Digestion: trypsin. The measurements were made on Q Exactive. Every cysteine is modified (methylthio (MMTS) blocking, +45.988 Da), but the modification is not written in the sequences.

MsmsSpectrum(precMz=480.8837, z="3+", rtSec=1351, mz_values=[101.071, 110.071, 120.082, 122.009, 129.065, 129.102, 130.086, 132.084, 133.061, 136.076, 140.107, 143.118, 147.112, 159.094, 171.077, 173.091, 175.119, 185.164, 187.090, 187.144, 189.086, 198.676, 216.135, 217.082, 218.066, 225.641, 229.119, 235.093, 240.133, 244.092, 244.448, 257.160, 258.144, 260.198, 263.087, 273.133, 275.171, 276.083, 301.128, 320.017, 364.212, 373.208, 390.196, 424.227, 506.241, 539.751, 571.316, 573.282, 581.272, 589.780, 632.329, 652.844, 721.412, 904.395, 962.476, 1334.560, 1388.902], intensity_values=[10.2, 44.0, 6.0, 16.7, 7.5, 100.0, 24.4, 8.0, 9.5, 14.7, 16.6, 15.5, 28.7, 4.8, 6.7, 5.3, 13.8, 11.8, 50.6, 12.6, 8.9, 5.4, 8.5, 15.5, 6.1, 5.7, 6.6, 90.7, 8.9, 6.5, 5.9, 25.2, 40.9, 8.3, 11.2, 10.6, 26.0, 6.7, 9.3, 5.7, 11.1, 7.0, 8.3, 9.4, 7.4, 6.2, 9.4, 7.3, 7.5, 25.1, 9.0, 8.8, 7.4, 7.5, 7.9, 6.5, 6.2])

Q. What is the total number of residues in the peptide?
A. It contains 12 residues.

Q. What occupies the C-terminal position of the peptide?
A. The residue is lysine (K).

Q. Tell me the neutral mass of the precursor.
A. That works out to 1439.629 Da: (m/z − 1.00728) × 3.

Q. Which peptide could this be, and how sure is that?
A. {"CLTDDSKELDQK": 0.99}

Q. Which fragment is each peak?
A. {"y1 +K": 147.112, "y2 +Q": 275.171, "y3 +D": 390.196, "y5 +EL": 632.329, "y7^2 +SK": 424.227, "y8 +D": 962.476, "y10^2 +TD": 589.780, "b2 +CL": 263.087, "y1-H2O": 129.102, "y1-NH3": 130.086, "y2-H2O": 257.160, "y2-NH3": 258.144, "y3-NH3^2": 187.090, "y10-NH3^2": 581.272, "a1": 122.009, "a2": 235.093, "int TD-CO": 189.086, "int SK": 216.135, "int TD": 217.082, "int LD": 229.119, "int DQ": 244.092, "imm Q": 101.071}

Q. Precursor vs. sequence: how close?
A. The deviation from the calculated m/z of 480.8830 is +1.4 ppm.

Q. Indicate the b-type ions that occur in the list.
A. b2.

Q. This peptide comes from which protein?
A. Uncharacterized protein LOC103505149 isoform X1 (LOC103505149, A0A3Q0IJK0), residues 24 to 35.